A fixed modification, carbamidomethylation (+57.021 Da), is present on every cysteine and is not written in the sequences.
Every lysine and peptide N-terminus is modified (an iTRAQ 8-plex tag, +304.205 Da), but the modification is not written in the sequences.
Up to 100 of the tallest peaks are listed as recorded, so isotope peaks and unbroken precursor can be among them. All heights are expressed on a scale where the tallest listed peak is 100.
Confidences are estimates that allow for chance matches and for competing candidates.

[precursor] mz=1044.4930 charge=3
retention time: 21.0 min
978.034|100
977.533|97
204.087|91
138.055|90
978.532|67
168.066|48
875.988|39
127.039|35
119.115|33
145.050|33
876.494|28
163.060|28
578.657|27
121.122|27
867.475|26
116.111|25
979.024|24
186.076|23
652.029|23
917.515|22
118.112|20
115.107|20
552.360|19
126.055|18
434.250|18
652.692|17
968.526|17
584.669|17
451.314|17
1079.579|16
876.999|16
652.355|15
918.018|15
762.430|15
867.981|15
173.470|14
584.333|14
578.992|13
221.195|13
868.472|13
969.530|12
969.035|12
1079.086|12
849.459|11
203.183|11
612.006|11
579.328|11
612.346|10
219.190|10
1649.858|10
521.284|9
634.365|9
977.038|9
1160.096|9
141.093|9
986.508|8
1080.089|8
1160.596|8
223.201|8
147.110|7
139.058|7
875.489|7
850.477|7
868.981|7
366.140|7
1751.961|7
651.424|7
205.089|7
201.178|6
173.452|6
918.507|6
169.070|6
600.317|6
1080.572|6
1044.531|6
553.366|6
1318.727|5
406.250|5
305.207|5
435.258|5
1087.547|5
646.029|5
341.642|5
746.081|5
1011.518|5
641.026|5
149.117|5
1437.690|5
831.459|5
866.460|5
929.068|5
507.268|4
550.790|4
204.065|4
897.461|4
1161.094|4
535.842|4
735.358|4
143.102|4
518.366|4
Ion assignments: 451.314 [y1]; 552.360 [y2]; 651.424 [y3]; 434.250 [b1]; 521.284 [b2]; 634.365 [b3]; 762.430 [b4]; 849.459 [b5]; 986.508 [b6]; 550.790 [b7++]; 600.317 [b8++]; 831.459 [b5-H2O]; 968.526 [b6-H2O]; 138.055 [ox HexNAc fragment]; 168.066 [ox HexNAc-2H2O]; 186.076 [ox HexNAc-H2O]; 204.087 [ox HexNAc]; 366.140 [ox HexHexNAc]; 584.333 [Y0+++]; 652.029 [Y1+++]; 875.988 [Y0++]; 977.533 [Y1++]; 1079.086 [Y2++]; 1160.096 [Y3++]; 115.107 [reporter ion]; 116.111 [reporter ion]; 118.112 [reporter ion]; 119.115 [reporter ion]; 121.122 [reporter ion]; 139.058 [ox HexNAc fragment isotope]; 169.070 [ox HexNAc-2H2O isotope]; 205.089 [ox HexNAc isotope]; 435.258 [b1 isotope]; 553.366 [y2 isotope]; 584.669 [Y0+++ isotope]; 876.494 [Y0++ isotope]; 876.999 [Y0++ 2nd isotope]; 969.530 [b6-H2O isotope]; 978.034 [Y1++ isotope]; 978.532 [Y1++ 2nd isotope]; 1079.579 [Y2++ isotope]; 1080.089 [Y2++ 2nd isotope]; 1160.596 [Y3++ isotope]; 1161.094 [Y3++ 2nd isotope]
Rank 1: ESLQSHN[+1378.4757]VTK at M+2
ID confidence: 90%
Not ruled out: n/a
PTMs: an N-glycan of composition HexNAc2Hex6 on N7; Matched intensity: 64%; Taxon: Sus scrofa; Measured neutral mass: 3130.457 Da (M+2 peak); Order not fixed by the main ion series: none

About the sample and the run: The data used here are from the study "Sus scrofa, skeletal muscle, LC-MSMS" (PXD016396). Source species: Sus scrofa domesticus. The sample: run type: fraction series; strain: Duroc x Landrace x Large White crossbred; material: longissimus dorsi skeletal muscle; multiplexed diets: control (1.31% lysine), lysine deficiency (0.83% lysine), lysine rescue, pooled reference; fraction: 10. enzyme=trypsin. The peptide ions were fragmented by HCD; the mass spectrometer was Orbitrap Fusion.